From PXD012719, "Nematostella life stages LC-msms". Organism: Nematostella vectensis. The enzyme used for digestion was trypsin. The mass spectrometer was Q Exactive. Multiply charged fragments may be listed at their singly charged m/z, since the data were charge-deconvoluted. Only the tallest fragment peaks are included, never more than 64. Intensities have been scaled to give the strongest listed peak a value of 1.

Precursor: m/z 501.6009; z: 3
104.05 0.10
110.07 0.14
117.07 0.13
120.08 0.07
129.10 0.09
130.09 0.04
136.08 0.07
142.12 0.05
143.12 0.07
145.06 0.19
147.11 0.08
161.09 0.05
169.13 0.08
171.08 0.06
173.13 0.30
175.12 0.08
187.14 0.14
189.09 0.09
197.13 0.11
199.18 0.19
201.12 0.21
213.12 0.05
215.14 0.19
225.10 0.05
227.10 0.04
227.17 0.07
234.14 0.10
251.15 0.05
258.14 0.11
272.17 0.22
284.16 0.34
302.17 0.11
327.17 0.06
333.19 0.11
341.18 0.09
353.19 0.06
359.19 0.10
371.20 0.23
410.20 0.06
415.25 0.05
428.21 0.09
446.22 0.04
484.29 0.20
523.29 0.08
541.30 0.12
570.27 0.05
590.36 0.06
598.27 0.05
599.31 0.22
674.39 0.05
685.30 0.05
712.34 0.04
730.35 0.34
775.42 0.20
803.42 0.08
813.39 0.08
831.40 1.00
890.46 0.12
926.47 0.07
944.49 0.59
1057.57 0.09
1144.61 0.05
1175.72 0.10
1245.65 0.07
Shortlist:
  SGLTSIITMDLHSK, 99%
PTMs: none
Chemical formula: C64H111N17O22S
Precursor error: -0.1 ppm
Intensity explained: 78%
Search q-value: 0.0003
From protein: ribose-phosphate diphosphokinase (NEMVEDRAFT_v1g238966, A7RKP7)
Stretches of unproven order: S1-G2
Ion assignments: 104.05 M immonium; 110.07 H immonium; 117.07 a(2); 129.10 y(1)-H2O; 130.09 y(1)-NH3; 145.06 b(2); 147.11 y(1); 161.09 int. TS-CO; 171.08 int. TS-H2O; 173.13 int. SI-CO; 187.14 int. LT-CO; 189.09 int. TS; 197.13 int. LT-H2O; 199.18 int. II-CO; 201.12 int. SI; 215.14 int. LT; 225.10 int. HS; 227.17 int. II; 234.14 y(2); 251.15 int. LH; 258.14 b(3); 284.16 int. LTS-H2O; 302.17 int. LTS; 341.18 b(4)-H2O; 353.19 y(3)-H2O; 359.19 b(4); 371.20 y(3); 415.25 int. LTSI; 428.21 b(5)-H2O; 446.22 b(5); 484.29 y(4); 541.30 b(6)-H2O; 599.31 y(5); 712.34 y(6)-H2O; 730.35 y(6); 813.39 y(7)-H2O; 831.40 y(7); 926.47 y(8)-H2O; 944.49 y(8); 1057.57 y(9); 1144.61 y(10); 1245.65 y(11)